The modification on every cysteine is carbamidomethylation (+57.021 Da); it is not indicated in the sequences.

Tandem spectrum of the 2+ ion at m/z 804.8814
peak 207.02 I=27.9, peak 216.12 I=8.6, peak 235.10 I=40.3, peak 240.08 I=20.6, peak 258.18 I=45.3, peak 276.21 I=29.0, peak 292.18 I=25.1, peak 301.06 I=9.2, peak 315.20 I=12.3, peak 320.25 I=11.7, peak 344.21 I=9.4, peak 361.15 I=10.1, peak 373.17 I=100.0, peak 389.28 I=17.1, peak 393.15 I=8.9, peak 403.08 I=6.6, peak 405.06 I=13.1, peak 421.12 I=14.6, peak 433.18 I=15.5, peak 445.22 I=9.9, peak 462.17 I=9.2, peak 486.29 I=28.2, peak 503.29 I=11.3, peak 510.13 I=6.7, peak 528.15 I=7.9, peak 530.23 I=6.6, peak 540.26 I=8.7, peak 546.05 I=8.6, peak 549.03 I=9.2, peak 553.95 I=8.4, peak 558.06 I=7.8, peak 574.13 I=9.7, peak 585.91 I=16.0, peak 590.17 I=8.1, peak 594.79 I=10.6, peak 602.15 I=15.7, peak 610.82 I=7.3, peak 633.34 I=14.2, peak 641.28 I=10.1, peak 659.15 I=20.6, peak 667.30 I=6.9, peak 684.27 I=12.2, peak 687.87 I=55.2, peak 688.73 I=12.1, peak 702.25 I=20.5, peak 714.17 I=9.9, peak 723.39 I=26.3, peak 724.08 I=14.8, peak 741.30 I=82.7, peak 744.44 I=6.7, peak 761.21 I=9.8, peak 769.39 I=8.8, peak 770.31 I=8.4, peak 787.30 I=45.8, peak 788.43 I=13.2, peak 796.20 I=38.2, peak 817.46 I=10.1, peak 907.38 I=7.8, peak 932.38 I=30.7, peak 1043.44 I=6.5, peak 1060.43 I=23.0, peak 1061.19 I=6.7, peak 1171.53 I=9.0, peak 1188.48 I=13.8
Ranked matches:
1. YAGEQKDDQANIEK - confident
PTMs: none
Molecular formula: C67H105N19O27
Calculated monoisotopic mass: 1607.7427 Da
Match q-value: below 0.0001
Organism: Bacillus subtilis
Neutral mass: 1607.748 Da
Order not shown by the fragments: Y1-A2, E13-K14
Labelled peaks: 276.21: y2, 389.28: y3, 503.29: y4, 574.13: y5, 702.25: y6, 817.46: y7, 932.38: y8, 1060.43: y9, 1188.48: y10, 594.79: y10++, 687.87: y12++, 235.10: b2, 292.18: b3, 421.12: b4, 549.03: b5, 907.38: b8, 553.95: b10++, 610.82: b11++, 667.30: b12++, 258.18: y2-H2O, 486.29: y4-NH3, 684.27: y6-H2O, 1043.44: y9-NH3, 1171.53: y10-NH3, 403.08: b4-H2O, 207.02: a2, 393.15: a4, 659.15: b6-H2O or y11++, 796.20: precursor-H2O++

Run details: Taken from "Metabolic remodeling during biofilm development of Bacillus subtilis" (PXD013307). Sampled organism(s): Bacillus subtilis subsp. subtilis NCIB 3610 = ATCC 6051 = DSM 10. Experimental condition: strain: NCIB 3610; material: pellicle biofilm cells; time: 32 h. Digested with trypsin. Fragmentation | HCD. Fragments were measured at unit resolution, so match them within 0.5 m/z.